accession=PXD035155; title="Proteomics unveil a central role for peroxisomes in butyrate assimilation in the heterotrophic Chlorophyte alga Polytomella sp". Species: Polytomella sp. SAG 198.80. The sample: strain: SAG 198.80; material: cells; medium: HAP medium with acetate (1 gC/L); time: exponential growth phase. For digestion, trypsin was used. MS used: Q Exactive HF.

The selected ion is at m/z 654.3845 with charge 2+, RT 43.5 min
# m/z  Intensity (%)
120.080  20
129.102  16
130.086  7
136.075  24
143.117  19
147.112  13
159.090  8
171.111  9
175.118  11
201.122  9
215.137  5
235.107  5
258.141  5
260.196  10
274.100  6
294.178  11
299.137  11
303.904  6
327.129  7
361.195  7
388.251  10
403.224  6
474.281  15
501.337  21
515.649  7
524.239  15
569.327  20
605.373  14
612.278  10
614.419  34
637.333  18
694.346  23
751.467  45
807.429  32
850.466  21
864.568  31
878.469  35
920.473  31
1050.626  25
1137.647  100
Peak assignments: {"147.112": "y1 +K", "260.196": "y2 +L", "388.251": "y4 +GA", "501.337": "y5 +L", "614.419": "y6 +L", "751.467": "y7 +H", "864.568": "y8 +L", "1050.626": "y10 +DA", "1137.647": "y11 +S", "569.327": "y11++", "171.111": "b2 +AV", "258.141": "b3 +S", "694.346": "b7", "807.429": "b8 +L", "129.102": "y1-H2O", "130.086": "y1-NH3", "143.117": "a2", "274.100": "internal-SDA"}
Leading candidate: AVSDALHLLGALK (prob. 0.99)
Molecular formula: C59H102N16O17
Monoisotopic mass: 1306.7609 Da
Share of listed intensity explained: 59%
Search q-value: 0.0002
Protein: Ribosomal RNA-processing protein 12-like conserved domain-containing protein (PPAR00522_LOCUS19090, A0A7S0VI80)
Protein positions: 101-113